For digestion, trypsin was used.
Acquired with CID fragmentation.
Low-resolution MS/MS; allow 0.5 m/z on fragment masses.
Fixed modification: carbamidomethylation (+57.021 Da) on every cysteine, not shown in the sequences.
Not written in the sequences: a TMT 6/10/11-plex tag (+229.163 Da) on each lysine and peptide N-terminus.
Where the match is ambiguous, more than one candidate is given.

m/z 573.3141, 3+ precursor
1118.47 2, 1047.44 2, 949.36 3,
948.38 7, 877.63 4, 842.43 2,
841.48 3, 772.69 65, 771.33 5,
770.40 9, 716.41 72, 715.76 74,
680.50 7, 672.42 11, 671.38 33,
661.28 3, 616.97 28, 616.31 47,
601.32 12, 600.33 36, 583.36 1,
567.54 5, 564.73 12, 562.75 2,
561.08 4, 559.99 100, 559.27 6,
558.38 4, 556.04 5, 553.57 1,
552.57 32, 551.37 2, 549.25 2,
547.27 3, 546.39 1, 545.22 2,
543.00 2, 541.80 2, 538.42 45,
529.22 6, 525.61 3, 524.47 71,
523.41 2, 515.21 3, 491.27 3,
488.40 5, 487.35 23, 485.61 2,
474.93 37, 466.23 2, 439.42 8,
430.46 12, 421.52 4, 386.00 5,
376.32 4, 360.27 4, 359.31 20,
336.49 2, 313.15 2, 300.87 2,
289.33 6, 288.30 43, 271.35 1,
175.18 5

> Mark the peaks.
y1 +R (175.18), y2 +I (288.30), y3 +A (359.31), y4 +Q (487.35), y5 +I (600.33), y5++ (300.87), y6 +A (671.38), y7 +V (770.40), y7++ (386.00), y8 +A (841.48), y8++ (421.52), y10++ +SE (529.22), b4 (661.28), b7 +SEA (948.38), b7++ (474.93), b8 +V (1047.44), b8++ (524.47), b9 +A (1118.47), b9++ (559.99), b10++ +I (616.31), b11++ +Q (680.50), b12++ +A (715.76), b13++ +I (772.69), y3 M+1 (360.27), y4 M+1 (488.40), y5 M+1 (601.32), y6 M+1 (672.42), y7 M+1 (771.33), y8 M+1 (842.43), b7 M+1 (949.36)

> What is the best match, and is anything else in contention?
1. TDSQSEAVAIQAIR (confidence 99%)

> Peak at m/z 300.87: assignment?
What appears at m/z 300.87 is y5++, namely the last 5 residues (IQAIR), charge 2+.

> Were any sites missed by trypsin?
Missed cleavages: none.